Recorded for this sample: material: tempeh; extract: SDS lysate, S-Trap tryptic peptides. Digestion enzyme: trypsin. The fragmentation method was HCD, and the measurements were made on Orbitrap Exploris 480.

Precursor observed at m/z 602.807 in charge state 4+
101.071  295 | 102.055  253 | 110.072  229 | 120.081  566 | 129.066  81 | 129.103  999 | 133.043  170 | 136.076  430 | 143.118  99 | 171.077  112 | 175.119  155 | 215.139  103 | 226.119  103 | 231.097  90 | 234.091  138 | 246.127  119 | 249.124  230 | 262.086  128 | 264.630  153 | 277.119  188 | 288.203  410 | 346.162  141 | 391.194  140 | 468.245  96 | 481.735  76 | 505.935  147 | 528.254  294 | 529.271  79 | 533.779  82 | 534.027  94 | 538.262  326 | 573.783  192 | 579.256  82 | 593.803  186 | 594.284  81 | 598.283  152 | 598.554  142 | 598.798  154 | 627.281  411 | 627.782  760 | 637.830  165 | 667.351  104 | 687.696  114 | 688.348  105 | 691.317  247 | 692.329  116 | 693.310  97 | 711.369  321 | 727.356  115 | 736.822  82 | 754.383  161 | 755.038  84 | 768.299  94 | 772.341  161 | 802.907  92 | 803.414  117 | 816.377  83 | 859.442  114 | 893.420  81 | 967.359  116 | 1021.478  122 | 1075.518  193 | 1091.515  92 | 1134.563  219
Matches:
#1 FEAPRYEAGIKAPSSIYHSER [almost certain]
PTMs: none
Explained intensity: 52%
Bonds covered: 13 of 20
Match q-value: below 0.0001
Order taken from the database: P4-E7, A8-G9, P13-S15, S19-E20
Peak labels:
Imm-F: 120.081
Imm-Y: 136.076
y9^2: 538.262
y19^3: 711.369
internal AG-CO: 101.071
y4: 528.254
Imm-E: 102.055
y5: 691.317
a2: 249.124
Imm-H: 110.072
b10: 1134.563
y9: 1075.518
y10^2: 573.783
b2: 277.119
y11^2: 637.830
y20^3: 754.383
y1: 175.119
y4^2: 264.630
y14^3: 505.935
p-NH3^4: 598.554
y5^2: 346.162
y3: 391.194
b9: 1021.478
b15^2+i: 803.414
y18^3: 687.696
b16^2: 859.442
b12^2: 667.351
y19^4+i: 534.027
b15^2: 802.907
y19^4: 533.779
b7: 893.420
internal AG: 129.066